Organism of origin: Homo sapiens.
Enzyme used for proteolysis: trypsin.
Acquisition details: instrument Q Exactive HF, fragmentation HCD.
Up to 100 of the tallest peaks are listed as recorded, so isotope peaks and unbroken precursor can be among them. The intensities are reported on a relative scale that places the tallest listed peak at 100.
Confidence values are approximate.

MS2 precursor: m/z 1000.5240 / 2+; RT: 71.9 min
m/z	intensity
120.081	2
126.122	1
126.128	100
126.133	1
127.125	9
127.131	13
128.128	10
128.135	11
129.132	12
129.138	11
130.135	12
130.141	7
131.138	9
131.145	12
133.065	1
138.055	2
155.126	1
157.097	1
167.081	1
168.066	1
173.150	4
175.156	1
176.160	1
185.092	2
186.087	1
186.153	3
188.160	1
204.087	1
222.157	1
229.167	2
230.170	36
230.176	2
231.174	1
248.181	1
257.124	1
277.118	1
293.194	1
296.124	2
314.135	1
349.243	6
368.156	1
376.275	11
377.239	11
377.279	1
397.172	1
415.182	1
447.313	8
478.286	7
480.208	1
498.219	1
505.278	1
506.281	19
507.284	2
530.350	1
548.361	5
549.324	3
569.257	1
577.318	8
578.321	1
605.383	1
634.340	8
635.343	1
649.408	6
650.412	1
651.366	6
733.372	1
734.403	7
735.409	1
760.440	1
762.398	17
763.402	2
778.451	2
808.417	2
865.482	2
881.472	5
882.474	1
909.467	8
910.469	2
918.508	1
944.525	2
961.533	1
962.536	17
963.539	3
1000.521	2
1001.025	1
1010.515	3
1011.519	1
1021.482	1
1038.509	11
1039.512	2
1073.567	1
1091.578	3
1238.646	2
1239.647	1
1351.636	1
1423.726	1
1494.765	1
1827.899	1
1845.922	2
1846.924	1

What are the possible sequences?
(tmt)-FEAGQFEPSETTAK(tmt) (near certain)

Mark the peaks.
126.128,reporter
230.170,intact tag
506.281,b2
762.398,b5
962.536,y7
127.131,reporter
129.132,reporter
131.145,reporter
130.135,reporter
1038.509,b7
128.135,reporter
376.275,y1
129.138,reporter
377.239,b1
128.128,reporter
127.125,reporter
131.138,reporter
634.340,b4
577.318,b3
909.467,b6
447.313,y2
734.403,a5
478.286,a2
130.141,reporter
349.243,a1
649.408,y4
548.361,y3
881.472,a6
1010.515,a7
549.324,a3
963.539,y7+i
1091.578,y8
1000.521,precursor²⁺
865.482,y6
1039.512,b7+i
1238.646,y9
763.402,b5+i
778.451,y5
944.525,y7-H2O
120.081,F immonium
507.284,b2+i
910.469,b6+i
185.092,int PS
296.124,int EPS-H2O
314.135,int EPS
1073.567,y8-H2O
257.124,int AGQ
635.343,b4+i
1423.726,y11
186.087,int GQ
1001.025,precursor²⁺+i
277.118,int FE
231.174,intact tag+i
1351.636,b10
578.321,b3+i
760.440,y5-H2O
1239.647,y9+i
530.350,y3-H2O
735.409,a5+i
167.081,int PS-H2O
126.133,reporter
1011.519,a7+i
415.182,int PSET
1021.482,b7-NH3
1494.765,y12
882.474,a6+i
377.279,y1+i
126.122,reporter
650.412,y4+i
157.097,int PS-CO

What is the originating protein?
Cytochrome c oxidase assembly factor 6 homolog (COA6, Q5JTJ3), residues 111 to 124.

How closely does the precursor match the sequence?
The error is +1.5 ppm relative to the theoretical m/z of 1000.5225.